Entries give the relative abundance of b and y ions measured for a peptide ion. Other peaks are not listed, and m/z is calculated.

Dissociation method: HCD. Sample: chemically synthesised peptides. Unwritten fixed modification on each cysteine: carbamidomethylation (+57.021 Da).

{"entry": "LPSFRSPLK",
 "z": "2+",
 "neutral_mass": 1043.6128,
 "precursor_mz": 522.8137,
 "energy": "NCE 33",
 "moz": [147.113, 211.144, 357.250, 393.219, 417.745, 444.282, 466.272, 600.383, 601.346, 688.378, 747.451, 785.430, 834.483, 898.515, 931.536],
 "rel": [0.14, 0.05, 0.02, 0.05, 0.03, 0.02, 1.00, 0.02, 0.01, 0.04, 0.07, 0.14, 0.34, 0.08, 0.22],
 "ion": ["y1", "b2", "y3", "b7++", "y7++", "y4", "y8++", "y5", "b5", "b6", "y6", "b7", "y7", "b8", "y8"]}

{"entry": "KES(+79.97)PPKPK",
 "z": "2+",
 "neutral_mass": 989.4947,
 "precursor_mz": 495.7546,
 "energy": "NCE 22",
 "moz": [147.113, 244.166, 258.145, 422.702, 425.143, 431.707, 566.366, 733.364, 747.344, 844.396, 862.407],
 "rel": [0.04, 0.39, 0.13, 0.05, 0.49, 0.05, 1.00, 0.19, 0.35, 0.07, 0.36],
 "ion": ["y1", "y2", "b2", "b7++", "b3", "y7++", "y5", "y6", "b6", "b7", "y7"]}

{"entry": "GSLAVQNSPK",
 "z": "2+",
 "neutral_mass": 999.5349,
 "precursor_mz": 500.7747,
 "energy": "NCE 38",
 "moz": [145.061, 147.113, 244.166, 258.145, 329.182, 331.198, 445.241, 573.299, 672.367, 743.405, 856.489],
 "rel": [0.11, 0.34, 0.77, 0.33, 0.11, 0.41, 0.31, 0.50, 0.86, 1.00, 0.10],
 "ion": ["b2", "y1", "y2", "b3", "b4", "y3", "y4", "y5", "y6", "y7", "y8"]}

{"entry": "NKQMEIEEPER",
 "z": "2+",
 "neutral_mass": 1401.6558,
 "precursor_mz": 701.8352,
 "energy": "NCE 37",
 "moz": [175.119, 243.145, 371.204, 401.214, 502.244, 530.257, 631.287, 644.814, 659.299, 772.384, 901.426, 1032.467, 1160.525],
 "rel": [0.39, 0.33, 0.28, 0.66, 0.04, 0.35, 0.03, 0.06, 0.31, 0.42, 0.45, 1.00, 0.60],
 "ion": ["y1", "b2", "b3", "y3", "b4", "y4", "b5", "y10++", "y5", "y6", "y7", "y8", "y9"]}

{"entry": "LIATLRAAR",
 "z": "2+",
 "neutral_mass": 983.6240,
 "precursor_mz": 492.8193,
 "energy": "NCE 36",
 "moz": [175.119, 227.175, 246.156, 293.693, 298.213, 317.193, 344.217, 379.735, 399.260, 436.277, 586.378, 668.445, 687.426, 739.482, 758.463, 810.520, 871.547],
 "rel": [1.00, 0.76, 0.10, 0.10, 0.12, 0.24, 0.07, 0.24, 0.07, 0.50, 0.07, 0.10, 0.19, 0.14, 0.55, 0.29, 0.07],
 "ion": ["y1", "b2", "y2", "y5++", "b3", "y3", "y6++", "y7++", "b4", "y8++", "y5", "b6", "y6", "b7", "y7", "b8", "y8"]}

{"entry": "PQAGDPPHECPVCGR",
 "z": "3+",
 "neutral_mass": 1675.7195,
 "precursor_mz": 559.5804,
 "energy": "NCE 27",
 "moz": [226.119, 297.156, 400.688, 465.209, 469.204, 507.716, 545.225, 556.242, 588.292, 604.769, 662.282, 690.793, 726.311, 748.323, 790.341, 877.365, 1014.424, 1111.477],
 "rel": [0.14, 0.03, 0.02, 0.02, 0.19, 0.09, 0.02, 0.04, 0.05, 1.00, 0.01, 0.06, 0.37, 0.05, 0.07, 0.05, 0.02, 0.01],
 "ion": ["b2", "b3", "b8++", "b9++", "b5", "y8++", "b10++", "y9++", "y5", "y10++", "y11++", "y12++", "y13++", "y6", "y14++", "y7", "y8", "y9"]}

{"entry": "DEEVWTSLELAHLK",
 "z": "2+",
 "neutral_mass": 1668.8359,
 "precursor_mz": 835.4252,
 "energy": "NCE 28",
 "moz": [147.113, 245.077, 260.197, 374.119, 397.256, 468.293, 473.188, 581.377, 599.335, 648.869, 659.267, 710.420, 713.390, 760.315, 777.912, 823.504, 910.536, 1011.583, 1089.474, 1197.663, 1296.731],
 "rel": [0.04, 0.36, 0.06, 1.00, 0.15, 0.10, 0.42, 0.09, 0.11, 0.09, 0.11, 0.12, 0.07, 0.05, 0.02, 0.10, 0.33, 0.53, 0.01, 0.56, 0.06],
 "ion": ["y1", "b2", "y2", "b3", "y3", "y4", "b4", "y5", "y10++", "y11++", "b5", "y6", "y12++", "b6", "y13++", "y7", "y8", "y9", "b9", "y10", "y11"]}

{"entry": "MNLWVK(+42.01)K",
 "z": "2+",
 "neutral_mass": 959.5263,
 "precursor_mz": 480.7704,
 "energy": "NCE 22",
 "moz": [147.113, 246.091, 317.218, 358.229, 359.175, 415.250, 416.287, 545.254, 602.366, 644.323, 715.450, 814.428, 829.493],
 "rel": [0.20, 0.97, 0.19, 0.11, 0.36, 0.07, 0.54, 0.07, 0.92, 0.04, 1.00, 0.08, 0.57],
 "ion": ["y1", "b2", "y2", "y5++", "b3", "y6++", "y3", "b4", "y4", "b5", "y5", "b6", "y6"]}

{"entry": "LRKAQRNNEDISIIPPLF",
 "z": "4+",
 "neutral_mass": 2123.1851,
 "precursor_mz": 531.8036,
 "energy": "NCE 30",
 "moz": [166.086, 279.170, 376.223, 409.218, 446.913, 473.276, 475.923, 513.618, 551.313, 555.810, 583.664, 613.323, 616.015, 669.865, 713.381, 769.924, 826.466],
 "rel": [0.38, 0.03, 0.06, 0.05, 0.01, 0.27, 0.09, 0.12, 0.06, 0.01, 0.02, 0.14, 0.02, 0.04, 0.34, 1.00, 0.50],
 "ion": ["y1", "y2", "y3", "b10+++", "b11+++", "y4", "b12+++", "b13+++", "b14+++", "b9++", "b15+++", "b10++", "b16+++", "b11++", "b12++", "b13++", "b14++"]}

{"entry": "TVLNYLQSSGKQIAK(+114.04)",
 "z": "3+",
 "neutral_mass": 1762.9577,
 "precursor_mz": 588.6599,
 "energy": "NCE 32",
 "moz": [201.123, 261.156, 314.207, 332.193, 423.246, 428.250, 445.277, 466.762, 530.791, 587.333, 591.314, 660.351, 668.865, 701.430, 704.398, 716.893, 725.886, 758.452, 782.428, 845.484, 932.516, 1006.520, 1060.575, 1173.659, 1319.695, 1336.722],
 "rel": [1.00, 0.82, 0.07, 0.60, 0.01, 0.06, 0.10, 0.02, 0.07, 0.08, 0.12, 0.07, 0.14, 0.08, 0.02, 0.03, 0.16, 0.21, 0.16, 0.26, 0.66, 0.05, 0.26, 0.18, 0.03, 0.04],
 "ion": ["b2", "y1", "b3", "y2", "y7++", "b4", "y3", "y8++", "y9++", "y10++", "b5", "b12++", "y11++", "y5", "b6", "b13++", "y12++", "y6", "y13++", "y7", "y8", "b9", "y9", "y10", "b12", "y11"]}